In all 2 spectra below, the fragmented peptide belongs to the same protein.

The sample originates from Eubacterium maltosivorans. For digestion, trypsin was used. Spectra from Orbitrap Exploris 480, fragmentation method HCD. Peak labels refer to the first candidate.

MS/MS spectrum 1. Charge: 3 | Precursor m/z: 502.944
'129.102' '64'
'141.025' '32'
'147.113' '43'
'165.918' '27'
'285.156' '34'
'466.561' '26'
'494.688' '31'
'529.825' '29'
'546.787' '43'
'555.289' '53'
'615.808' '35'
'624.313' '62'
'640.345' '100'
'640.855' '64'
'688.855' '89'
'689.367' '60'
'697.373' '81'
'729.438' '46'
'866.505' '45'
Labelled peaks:
129.102,y1-H2O
147.113,y1
285.156,b3
546.787,y9-NH3 2+
555.289,y9 2+
640.345,y11 2+
688.855,y12-NH3 2+
697.373,y12 2+
729.438,y6
866.505,y7
Match: INGLNEHFAVHKK
Confidence: confident
Also possible: nothing close

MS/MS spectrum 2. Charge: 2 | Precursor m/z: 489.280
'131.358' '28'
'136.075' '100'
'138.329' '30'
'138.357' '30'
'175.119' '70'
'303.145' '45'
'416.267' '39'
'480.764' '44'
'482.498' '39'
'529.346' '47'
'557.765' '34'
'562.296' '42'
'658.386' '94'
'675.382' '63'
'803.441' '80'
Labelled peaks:
136.075,imm. Y
175.119,y1
303.145,b2-NH3
480.764,parent-NH3 2+
529.346,y4
562.296,b4
658.386,y5
675.382,b5
803.441,b6
Match: YRELIQR
Confidence: confident
Also possible: nothing close

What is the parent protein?
Small ribosomal subunit protein uS15 (rpsO, A0A4P9C6T0).

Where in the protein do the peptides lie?
INGLNEHFAVHKK (35-47), YRELIQR (77-83).

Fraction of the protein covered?
Together they cover 20 out of 88 residues (23%).